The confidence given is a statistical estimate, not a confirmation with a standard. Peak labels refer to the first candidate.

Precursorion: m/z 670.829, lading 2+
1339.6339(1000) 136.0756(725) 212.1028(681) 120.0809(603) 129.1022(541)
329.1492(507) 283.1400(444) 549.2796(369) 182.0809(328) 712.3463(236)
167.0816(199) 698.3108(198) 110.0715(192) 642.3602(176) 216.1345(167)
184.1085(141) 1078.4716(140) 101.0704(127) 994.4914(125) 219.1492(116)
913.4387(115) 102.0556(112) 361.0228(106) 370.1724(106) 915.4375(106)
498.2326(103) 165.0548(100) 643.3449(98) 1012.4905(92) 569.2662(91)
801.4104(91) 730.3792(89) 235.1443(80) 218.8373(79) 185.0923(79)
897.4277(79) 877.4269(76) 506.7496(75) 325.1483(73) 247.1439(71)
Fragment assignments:
182.0809	y1 +Y
329.1492	y2 +F
643.3449	y5 +SKV
212.1028	b2 +PN
283.1400	b3 +A
370.1724	b4 +S
498.2326	b5 +Q
569.2662	b6 +A
698.3108	b7 +E
913.4387	b9 +SK
994.4914	b10-H2O
184.1085	a2
216.1345	internal SK
219.1492	internal VF-CO
247.1439	internal VF
101.0704	imm(Q)
102.0556	imm(E)
120.0809	imm(F)
136.0756	imm(Y)
ID: PNASQAESKVFY (99%)
Theoretical neutral mass: 1339.6408 Da
Matched intensity: 55%
Bonds covered: 9 of 11
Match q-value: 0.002
From protein: 14-3-3 protein zeta/delta (YWHAZ, P63104)
Position in protein: 107-118
Neutral mass: 1339.643 Da
Residues whose order the peaks leave open: P1-N2, S8-K9

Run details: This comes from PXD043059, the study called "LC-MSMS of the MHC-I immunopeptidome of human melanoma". Organism(s): Homo sapiens. Sample conditions: extract: MHC class I immunoprecipitated peptides. Data were acquired on peptides that had not been treated with a protease. Note that the instrument was orbitrap.